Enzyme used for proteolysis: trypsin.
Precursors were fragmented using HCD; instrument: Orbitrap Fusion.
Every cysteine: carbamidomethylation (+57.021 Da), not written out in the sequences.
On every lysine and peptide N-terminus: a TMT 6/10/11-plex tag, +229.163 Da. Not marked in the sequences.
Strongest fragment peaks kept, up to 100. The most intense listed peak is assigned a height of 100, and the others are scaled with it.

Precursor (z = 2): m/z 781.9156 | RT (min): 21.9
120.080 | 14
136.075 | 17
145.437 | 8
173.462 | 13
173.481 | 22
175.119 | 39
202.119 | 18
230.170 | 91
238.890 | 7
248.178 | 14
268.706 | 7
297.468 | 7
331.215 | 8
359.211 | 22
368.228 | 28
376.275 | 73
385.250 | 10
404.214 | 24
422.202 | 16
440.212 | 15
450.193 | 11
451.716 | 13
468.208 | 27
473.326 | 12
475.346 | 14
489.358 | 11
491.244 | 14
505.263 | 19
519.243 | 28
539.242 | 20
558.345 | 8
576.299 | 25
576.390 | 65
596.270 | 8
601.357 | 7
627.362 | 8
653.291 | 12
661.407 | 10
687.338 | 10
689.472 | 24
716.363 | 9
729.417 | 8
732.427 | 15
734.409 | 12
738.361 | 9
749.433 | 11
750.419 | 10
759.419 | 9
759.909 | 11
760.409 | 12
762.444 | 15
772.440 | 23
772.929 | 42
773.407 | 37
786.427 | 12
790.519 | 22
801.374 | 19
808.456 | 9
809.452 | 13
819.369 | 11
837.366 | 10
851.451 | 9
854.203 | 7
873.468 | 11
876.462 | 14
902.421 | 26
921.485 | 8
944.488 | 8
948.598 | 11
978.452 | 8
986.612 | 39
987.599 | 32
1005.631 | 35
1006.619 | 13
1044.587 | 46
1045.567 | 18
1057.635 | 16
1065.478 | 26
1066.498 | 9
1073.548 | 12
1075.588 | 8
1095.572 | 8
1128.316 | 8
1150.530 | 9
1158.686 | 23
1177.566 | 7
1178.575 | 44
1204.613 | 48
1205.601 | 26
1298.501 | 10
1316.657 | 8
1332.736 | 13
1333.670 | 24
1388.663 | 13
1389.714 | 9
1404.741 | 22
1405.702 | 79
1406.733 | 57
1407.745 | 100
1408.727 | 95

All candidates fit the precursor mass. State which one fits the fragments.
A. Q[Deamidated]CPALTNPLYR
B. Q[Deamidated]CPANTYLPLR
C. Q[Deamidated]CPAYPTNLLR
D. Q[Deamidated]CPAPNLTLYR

B fits best. Looking at matched b and y ions, we get 6 for A, 13 for B, 6 for C and 6 for D.

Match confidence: 99%
Annotated peaks: 175.119 -> y1+ +R; 385.250 -> y3+ +PL; 661.407 -> y5+ +YL; 762.444 -> y6+ +T; 1044.587 -> y9+ +PAN; 1204.613 -> y10+ +C; 359.211 -> b1+ +Q[Deamidated]; 519.243 -> b2+ +C; 687.338 -> b4+ +PA; 801.374 -> b5+ +N; 902.421 -> b6+ +T; 1065.478 -> b7+ +Y; 1178.575 -> b8+ +L; 368.228 -> y3-NH3+; 331.215 -> a1+; 491.244 -> a2+; 773.407 -> prec-NH3++; 136.075 -> imm. Y; 230.170 -> tag ion